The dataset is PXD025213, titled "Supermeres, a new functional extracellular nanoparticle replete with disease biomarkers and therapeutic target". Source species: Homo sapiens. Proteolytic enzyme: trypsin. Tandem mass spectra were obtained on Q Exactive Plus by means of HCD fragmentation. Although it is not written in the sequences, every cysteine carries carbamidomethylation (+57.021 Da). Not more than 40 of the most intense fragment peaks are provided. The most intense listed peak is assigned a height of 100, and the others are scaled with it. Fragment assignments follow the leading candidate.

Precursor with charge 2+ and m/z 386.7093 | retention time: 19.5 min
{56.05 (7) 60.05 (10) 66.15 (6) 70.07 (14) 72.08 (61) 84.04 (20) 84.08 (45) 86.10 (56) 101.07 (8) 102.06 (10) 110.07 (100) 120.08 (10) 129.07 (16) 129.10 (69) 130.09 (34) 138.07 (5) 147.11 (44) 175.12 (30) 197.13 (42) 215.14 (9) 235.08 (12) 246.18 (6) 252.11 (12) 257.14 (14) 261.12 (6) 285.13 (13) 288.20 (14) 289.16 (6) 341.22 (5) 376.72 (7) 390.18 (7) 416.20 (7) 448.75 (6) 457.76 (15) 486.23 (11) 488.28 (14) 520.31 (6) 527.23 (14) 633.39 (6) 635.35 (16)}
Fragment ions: y1 at 147.11, y2 at 246.18, y5 at 488.28, y6 at 635.35, b2 at 285.13, b5 at 527.23, y1-H2O at 129.10, y1-NH3 at 130.09, a2 at 257.14, int(FGGQ) at 390.18, V immonium at 72.08, Q-NH3 immonium at 84.04, K-NH3 immonium at 84.08, Q immonium at 101.07, H immonium at 110.07, F immonium at 120.08
Ranking:
1. HFGGQVK: very likely, 95%
Mods: none
Chemical formula: C35H53N11O9
Precursor error: +1.6 ppm
Backbone bonds with an ion: 4 of 6
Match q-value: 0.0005
Order not shown by the fragments: G3-Q5